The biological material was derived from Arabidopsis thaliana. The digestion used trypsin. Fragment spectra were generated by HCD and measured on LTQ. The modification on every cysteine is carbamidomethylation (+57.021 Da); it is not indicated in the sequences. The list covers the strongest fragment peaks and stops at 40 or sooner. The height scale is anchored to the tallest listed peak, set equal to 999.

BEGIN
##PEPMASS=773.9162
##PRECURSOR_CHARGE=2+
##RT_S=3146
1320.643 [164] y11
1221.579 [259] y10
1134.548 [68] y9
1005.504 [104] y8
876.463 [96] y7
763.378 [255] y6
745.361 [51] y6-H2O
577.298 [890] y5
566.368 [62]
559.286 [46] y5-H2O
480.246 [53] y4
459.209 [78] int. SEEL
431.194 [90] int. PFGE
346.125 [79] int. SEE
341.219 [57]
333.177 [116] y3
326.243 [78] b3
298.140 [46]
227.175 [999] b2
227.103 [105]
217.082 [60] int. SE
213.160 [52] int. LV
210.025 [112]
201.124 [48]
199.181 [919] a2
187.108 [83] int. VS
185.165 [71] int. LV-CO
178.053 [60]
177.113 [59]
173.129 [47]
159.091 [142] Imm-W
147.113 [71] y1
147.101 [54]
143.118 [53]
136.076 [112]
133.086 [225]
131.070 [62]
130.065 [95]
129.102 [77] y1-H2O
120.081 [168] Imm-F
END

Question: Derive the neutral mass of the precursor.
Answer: 1545.818 Da, i.e. (m/z − 1.00728) × 2.

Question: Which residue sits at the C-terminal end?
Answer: K (lysine).

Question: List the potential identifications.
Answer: LLVSEELWPFGEK [90%]

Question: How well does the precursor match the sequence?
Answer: Error in ppm: +6.4 (calculated m/z 773.9112).

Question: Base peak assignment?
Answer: m/z 227.175 represents b2, namely the first 2 residues (LL), charge 1+.

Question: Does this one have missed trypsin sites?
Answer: No missed sites.

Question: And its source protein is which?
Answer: Phosphoenolpyruvate carboxylase 1 (PPC1, Q9MAH0), residues 843 to 855 (not unique: other genes encoding it, 1).